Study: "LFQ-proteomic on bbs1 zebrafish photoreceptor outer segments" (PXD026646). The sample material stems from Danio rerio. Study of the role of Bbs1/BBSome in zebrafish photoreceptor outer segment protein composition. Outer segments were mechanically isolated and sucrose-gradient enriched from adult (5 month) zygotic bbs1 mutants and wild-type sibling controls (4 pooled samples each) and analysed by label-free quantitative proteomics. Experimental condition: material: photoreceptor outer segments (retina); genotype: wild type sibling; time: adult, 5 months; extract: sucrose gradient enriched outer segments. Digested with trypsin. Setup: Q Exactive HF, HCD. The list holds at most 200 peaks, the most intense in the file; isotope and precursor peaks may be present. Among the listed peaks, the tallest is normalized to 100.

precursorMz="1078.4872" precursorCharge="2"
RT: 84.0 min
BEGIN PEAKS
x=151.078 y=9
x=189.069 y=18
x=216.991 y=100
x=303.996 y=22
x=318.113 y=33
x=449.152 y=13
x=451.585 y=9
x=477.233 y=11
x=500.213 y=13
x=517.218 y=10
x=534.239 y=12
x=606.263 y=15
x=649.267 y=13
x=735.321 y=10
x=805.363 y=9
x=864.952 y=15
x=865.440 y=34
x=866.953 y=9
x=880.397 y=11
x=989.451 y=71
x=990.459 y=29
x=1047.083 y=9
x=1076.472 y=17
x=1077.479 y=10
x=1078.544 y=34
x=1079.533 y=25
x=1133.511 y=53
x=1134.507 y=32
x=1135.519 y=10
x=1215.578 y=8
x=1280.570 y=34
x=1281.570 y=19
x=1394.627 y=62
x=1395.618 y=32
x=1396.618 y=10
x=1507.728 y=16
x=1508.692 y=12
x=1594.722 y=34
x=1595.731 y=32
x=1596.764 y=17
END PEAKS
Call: GMEMLSINFGSPSAQEDSQK
Estimated probability: 0.99
Other possibilities: none
Theoretical neutral mass: 2154.9562 Da | Intensity explained: 57% | Backbone bonds with an ion: 13 of 19 | From protein: Guanine nucleotide-binding protein G(T) subunit alpha-2 isoform X1 (gnat2, A0AC58G638) | Location: 87-106 | Organism: Danio rerio | Order taken from the database: G1-M2, P12-S13, A14-Q15, D17-K20
Peak assignments:
989.451	y9
1394.627	y13
1133.511	y11
1594.722	y15
1280.570	y12
318.113	b3
1595.731	y15 isotope
1134.507	y11 isotope
990.459	y9 isotope
1281.570	y12 isotope
189.069	b2
1076.472	y10
1507.728	y14
606.263	y5
649.267	b6
449.152	b4
477.233	y4
1135.519	y11 2nd isotope
1077.479	y10 isotope
805.363	y7